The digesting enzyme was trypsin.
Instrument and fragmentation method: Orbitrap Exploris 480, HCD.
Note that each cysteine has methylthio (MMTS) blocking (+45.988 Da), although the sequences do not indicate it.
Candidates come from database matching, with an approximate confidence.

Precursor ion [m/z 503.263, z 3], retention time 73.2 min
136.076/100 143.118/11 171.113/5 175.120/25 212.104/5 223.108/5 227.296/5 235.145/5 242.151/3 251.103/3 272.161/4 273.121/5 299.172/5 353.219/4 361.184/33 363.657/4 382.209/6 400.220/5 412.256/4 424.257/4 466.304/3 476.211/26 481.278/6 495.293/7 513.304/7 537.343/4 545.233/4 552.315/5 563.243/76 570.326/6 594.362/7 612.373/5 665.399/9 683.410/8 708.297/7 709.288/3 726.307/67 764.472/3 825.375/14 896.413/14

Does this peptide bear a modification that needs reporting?
None to report.

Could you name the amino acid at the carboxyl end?
Arginine, symbol R.

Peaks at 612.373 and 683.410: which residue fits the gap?
Gap 71.037: alanine (A), residue mass 71.037.

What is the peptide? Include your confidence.
LGIQTVAVYSDADR (confidence 99%)

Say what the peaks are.
m/z 136.076: Imm-Y
m/z 563.243: y5
m/z 726.307: y6
m/z 361.184: y3
m/z 476.211: y4
m/z 175.120: y1
m/z 896.413: y8
m/z 825.375: y7
m/z 143.118: a2
m/z 665.399: b7-H2O
m/z 683.410: b7
m/z 708.297: y6-H2O
m/z 495.293: b5-H2O
m/z 513.304: b5
m/z 594.362: b6-H2O
m/z 171.113: b2
m/z 400.220: int GIQT
m/z 223.108: int YS-CO
m/z 299.172: int GIQ
m/z 612.373: b6
m/z 273.121: y2-NH3
m/z 412.256: b4
m/z 545.233: y5-H2O
m/z 272.161: int TVA
m/z 363.657: y6^2
m/z 251.103: int YS
m/z 764.472: b8-H2O
m/z 242.151: int IQ

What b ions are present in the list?
b2, b4, b5, b6 and b7.

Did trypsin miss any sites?
None present.

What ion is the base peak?
The m/z 136.076 peak is Imm-Y, meaning the immonium ion of tyrosine.

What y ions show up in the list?
y1, y3, y4, y5, y6, y7 and y8.